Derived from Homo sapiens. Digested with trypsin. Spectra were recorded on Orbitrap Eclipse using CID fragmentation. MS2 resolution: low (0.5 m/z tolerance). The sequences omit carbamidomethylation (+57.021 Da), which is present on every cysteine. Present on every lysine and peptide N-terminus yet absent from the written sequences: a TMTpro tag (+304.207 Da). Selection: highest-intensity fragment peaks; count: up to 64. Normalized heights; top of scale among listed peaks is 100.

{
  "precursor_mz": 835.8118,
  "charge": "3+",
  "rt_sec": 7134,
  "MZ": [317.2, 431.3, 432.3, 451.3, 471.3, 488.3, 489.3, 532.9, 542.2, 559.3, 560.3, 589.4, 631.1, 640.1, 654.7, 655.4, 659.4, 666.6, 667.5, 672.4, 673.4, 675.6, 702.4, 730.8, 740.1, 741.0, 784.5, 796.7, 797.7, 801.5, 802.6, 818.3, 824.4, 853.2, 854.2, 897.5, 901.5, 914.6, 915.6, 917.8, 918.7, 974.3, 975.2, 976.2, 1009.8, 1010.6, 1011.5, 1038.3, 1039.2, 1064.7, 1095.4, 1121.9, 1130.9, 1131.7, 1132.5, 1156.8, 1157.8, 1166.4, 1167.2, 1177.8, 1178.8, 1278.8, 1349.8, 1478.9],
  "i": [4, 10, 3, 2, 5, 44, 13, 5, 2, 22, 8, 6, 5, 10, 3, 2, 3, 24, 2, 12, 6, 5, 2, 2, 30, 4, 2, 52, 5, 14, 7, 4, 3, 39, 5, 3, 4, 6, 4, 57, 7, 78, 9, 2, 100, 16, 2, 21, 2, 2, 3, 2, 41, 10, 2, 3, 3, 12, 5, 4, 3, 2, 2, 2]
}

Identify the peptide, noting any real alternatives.
* LAAVLEYLTAEILELAGNAAR, high

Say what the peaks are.
317.2 y3, 431.3 y4, 488.3 y5, 559.3 y6, 672.4 y7, 801.5 y8, 914.6 y9, 1156.8 y11, 659.4 b4, 901.5 b6, 1064.7 b7, 1177.8 b8, 1278.8 b9, 640.1 b9^2, 1349.8 b10, 675.6 b10^2, 1478.9 b11, 740.1 b11^2, 796.7 b12^2, 853.2 b13^2, 917.8 b14^2, 974.3 b15^2, 1009.8 b16^2, 1038.3 b17^2, 1095.4 b18^2, 1130.9 b19^2, 1166.4 b20^2, 655.4 y7-NH3, 897.5 y9-NH3, 666.6 b10-H2O^2, 432.3 y4 M+1, 673.4 y7 M+1, 802.6 y8 M+1, 915.6 y9 M+1, 1178.8 b8 M+1

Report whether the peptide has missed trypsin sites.
No site was missed.

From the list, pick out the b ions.
b4, b6, b7, b8, b9, b10, b11, b12, b13, b14, b15, b16, b17, b18, b19 and b20.

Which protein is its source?
Histone H2A type 1-B/E (H2AC4, P04908), residues 52 to 72; it is shared, with other genes numbering 9.

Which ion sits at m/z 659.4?
For m/z 659.4, the assignment is b4: the first 4 residues (LAAV), charge 1+.